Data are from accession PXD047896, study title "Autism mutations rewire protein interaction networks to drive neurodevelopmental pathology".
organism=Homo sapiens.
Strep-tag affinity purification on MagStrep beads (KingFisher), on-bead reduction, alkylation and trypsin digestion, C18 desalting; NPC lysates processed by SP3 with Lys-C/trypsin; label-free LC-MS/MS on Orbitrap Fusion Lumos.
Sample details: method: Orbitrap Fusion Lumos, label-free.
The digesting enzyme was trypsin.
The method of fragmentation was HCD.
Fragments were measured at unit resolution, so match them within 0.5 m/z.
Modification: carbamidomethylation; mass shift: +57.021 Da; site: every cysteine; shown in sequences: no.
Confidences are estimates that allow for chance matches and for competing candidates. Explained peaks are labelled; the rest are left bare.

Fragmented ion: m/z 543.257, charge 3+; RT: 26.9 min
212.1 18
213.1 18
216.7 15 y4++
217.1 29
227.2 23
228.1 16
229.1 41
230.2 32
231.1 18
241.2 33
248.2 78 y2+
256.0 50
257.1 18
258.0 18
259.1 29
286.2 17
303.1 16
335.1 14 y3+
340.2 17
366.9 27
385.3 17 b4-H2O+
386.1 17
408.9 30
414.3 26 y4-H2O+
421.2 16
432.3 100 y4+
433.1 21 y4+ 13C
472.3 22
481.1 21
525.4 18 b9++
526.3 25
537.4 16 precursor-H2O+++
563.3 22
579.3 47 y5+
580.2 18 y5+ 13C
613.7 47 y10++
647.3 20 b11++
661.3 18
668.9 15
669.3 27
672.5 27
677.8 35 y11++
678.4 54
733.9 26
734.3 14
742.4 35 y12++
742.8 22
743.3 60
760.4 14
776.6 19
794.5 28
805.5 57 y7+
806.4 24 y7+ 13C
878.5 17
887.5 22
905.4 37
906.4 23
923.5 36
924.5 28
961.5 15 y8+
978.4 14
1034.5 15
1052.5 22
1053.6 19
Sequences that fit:
1. GSEETYRPEFPSTK (prob. 0.99)
PTMs: none
Molecular formula: C71H106N18O26
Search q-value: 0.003
Species: Homo sapiens
Residues whose order the peaks leave open: G1-S2, T5-Y6, P8-E9, T13-K14